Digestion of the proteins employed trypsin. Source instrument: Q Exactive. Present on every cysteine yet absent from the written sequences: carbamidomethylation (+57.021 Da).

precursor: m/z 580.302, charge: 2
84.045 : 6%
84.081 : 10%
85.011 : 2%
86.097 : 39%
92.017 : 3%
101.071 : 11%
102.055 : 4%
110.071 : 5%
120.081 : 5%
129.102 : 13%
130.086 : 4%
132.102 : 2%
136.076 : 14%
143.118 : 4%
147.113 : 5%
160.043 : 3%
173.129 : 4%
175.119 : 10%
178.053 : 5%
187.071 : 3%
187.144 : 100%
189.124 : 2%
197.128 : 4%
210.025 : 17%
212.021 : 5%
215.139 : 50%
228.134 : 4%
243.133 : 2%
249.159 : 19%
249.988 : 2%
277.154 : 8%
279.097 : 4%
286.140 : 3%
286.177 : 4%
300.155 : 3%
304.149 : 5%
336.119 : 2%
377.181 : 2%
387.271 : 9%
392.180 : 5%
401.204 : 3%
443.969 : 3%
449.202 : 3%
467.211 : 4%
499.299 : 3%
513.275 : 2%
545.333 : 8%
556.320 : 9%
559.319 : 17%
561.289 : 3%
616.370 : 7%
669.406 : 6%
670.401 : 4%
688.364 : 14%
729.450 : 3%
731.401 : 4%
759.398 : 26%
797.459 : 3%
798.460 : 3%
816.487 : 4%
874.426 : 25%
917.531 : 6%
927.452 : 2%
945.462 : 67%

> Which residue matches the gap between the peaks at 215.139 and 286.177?
The two peaks differ by 71.038; this matches alanine (A), residue mass 71.037.

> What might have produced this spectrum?
TLADAEGDVLR (very high)

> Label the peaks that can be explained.
84.045 [immonium E-H2O], 86.097 [immonium L/I], 102.055 [immonium E], 175.119 [y_1], 187.071 [int. AD], 187.144 [a_2], 197.128 [b_2-H2O], 215.139 [b_2], 286.177 [b_3], 300.155 [int. LAD], 387.271 [y_3], 401.204 [b_4], 559.319 [y_5], 688.364 [y_6], 759.398 [y_7], 874.426 [y_8], 927.452 [y_9-H2O], 945.462 [y_9]

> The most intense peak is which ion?
The peak at m/z 187.144 is a_2: the first 2 residues (TL), charge 1+, minus CO.

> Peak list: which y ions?
y1, y3, y5, y6, y7, y8 and y9.

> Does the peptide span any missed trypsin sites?
Zero.

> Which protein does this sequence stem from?
Probable methylmalonate-semialdehyde/malonate-semialdehyde dehydrogenase [acylating], mitochondrial (CG17896, Q7KW39), residues 116 to 126 (other genes whose proteins hold it: 1).